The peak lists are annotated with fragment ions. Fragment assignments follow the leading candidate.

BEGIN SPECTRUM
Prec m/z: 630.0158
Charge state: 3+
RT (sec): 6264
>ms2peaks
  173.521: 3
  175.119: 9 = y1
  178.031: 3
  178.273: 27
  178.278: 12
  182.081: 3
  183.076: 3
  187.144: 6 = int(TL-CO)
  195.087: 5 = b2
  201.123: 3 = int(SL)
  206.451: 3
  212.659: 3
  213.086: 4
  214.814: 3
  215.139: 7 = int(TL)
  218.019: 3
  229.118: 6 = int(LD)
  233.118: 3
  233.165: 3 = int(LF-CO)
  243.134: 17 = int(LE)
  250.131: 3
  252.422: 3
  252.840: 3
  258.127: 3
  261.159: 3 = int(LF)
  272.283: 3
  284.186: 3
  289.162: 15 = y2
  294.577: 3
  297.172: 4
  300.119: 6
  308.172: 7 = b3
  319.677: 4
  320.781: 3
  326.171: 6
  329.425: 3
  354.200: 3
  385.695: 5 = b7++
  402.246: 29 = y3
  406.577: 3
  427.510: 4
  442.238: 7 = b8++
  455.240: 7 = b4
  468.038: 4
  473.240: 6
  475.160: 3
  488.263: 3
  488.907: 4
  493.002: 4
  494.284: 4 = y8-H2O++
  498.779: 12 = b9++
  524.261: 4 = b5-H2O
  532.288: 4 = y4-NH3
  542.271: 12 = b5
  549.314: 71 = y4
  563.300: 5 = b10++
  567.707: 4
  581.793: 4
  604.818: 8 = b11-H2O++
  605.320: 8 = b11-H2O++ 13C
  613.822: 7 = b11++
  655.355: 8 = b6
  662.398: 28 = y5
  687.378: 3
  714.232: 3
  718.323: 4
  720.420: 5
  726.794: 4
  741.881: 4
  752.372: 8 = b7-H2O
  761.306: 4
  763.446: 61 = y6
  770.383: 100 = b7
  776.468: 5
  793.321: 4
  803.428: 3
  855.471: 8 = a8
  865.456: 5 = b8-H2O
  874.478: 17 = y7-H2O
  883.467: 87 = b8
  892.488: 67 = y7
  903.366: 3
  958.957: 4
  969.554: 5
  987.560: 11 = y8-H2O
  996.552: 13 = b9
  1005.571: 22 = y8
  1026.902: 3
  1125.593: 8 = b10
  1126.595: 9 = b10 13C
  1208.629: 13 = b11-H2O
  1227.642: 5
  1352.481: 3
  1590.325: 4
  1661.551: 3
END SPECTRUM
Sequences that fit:
1) HGLFSLDILETLFLNR: 0.99
Theoretical neutral mass: 1887.0254 Da; Matched intensity: 76%; From protein: Serine/threonine-protein kinase MEC1 (MEC1, P38111); Protein positions: 779-794; Organism: Saccharomyces cerevisiae; Precursor neutral mass: 1887.026 Da; Residues the ladder does not order: H1-G2

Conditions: Sample origin: Saccharomyces cerevisiae. Enzyme: trypsin. Recorded on Orbitrap Fusion Lumos.